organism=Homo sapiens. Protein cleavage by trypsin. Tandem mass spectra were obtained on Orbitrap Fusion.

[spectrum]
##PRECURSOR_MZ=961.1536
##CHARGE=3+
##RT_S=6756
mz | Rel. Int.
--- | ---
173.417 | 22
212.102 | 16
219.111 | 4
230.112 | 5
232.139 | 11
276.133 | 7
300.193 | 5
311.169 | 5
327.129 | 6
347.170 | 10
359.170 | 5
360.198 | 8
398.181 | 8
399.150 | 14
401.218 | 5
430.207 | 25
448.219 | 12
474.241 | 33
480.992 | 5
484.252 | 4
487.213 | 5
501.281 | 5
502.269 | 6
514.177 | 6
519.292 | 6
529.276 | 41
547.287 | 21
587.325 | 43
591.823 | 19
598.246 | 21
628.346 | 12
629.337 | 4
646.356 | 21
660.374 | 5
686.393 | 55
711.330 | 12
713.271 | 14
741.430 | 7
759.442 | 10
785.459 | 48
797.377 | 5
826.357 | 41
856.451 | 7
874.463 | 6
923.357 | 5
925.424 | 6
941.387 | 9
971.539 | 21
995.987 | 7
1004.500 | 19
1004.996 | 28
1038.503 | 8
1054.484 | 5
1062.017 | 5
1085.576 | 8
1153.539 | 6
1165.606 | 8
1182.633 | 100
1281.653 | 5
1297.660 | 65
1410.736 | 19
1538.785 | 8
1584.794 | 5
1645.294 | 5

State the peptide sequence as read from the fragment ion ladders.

The precursor ion at m/z 961.1536 carries charge 3+, so its neutral mass is 2880.439 Da.

y series, C-terminal residue first, counted from water plus a proton (19.018):
y2 232.139: +213.121 = perhaps G + R, or N + V (order unknown)
y3 360.198: +128.059 = Q
y4 474.241: +114.043 = N
y5 587.325: +113.084 = L/I
y6 686.393: +99.068 = V
y7 785.459: +99.066 = V
y8 971.539: +186.080 = W
y9 1085.576: +114.037 = N
y10 1182.633: +97.057 = P
y11 1297.660: +115.027 = D
y12 1410.736: +113.076 = L/I
y13 1538.785: +128.049 = Q
The last y ion falls 1342.66 short of MH+, which corresponds to a gap of unknown composition

b-ion series, N-terminus onward, starting at 1.007 (a proton):
b2 219.111: +218.104 = perhaps A + F (order unknown)
b3 347.170: +128.059 = Q
b4 448.219: +101.049 = T
b5 547.287: +99.068 = V
b6 646.356: +99.069 = V
b7 759.442: +113.086 = L/I
b8 874.463: +115.021 = D
b ion 1584.794: +710.331 = a gap of unknown composition

Across the two ladders, b 874.463 to the complement of y 1538.785: 469.21 = a gap of unknown composition

From these steps alone: [218.104]QTVVLD[469.21]QLDPNWVVLNQ[213.121]. Mass does not tell L from I, so L stands for either.

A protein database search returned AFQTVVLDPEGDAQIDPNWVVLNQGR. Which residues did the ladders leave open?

218.104: AF, 218.106 by calculation
469.21: PEGDA, 469.181 by calculation
213.121: GR, 213.123 by calculation
Total: 2880.441 Da calculated, 2880.439 Da from the precursor.

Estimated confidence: confident, 99%
Ions assigned:
ion	m/z
PN internal	212.102
b2	219.111
QT internal	230.112
y2	232.139
FQ internal	276.133
TVV internal	300.193
DPN internal	327.129
b3	347.170
y3	360.198
PNW internal	398.181
DPEG internal	399.150
b4-H2O	430.207
b4	448.219
y4	474.241
a5	519.292
b5-H2O	529.276
b5	547.287
y5	587.325
y10²⁺	591.823
PEGDAQ internal	598.246
b6-H2O	628.346
b6	646.356
y6	686.393
b7-H2O	741.430
b7	759.442
y7	785.459
b8-H2O	856.451
b8	874.463
y8	971.539
y18-NH3²⁺	995.987
y18²⁺	1004.500
y18²⁺ M+1	1004.996
y19²⁺	1062.017
y9	1085.576
y10-NH3	1165.606
y10	1182.633
y11	1297.660
y12	1410.736
y13	1538.785
b15	1584.794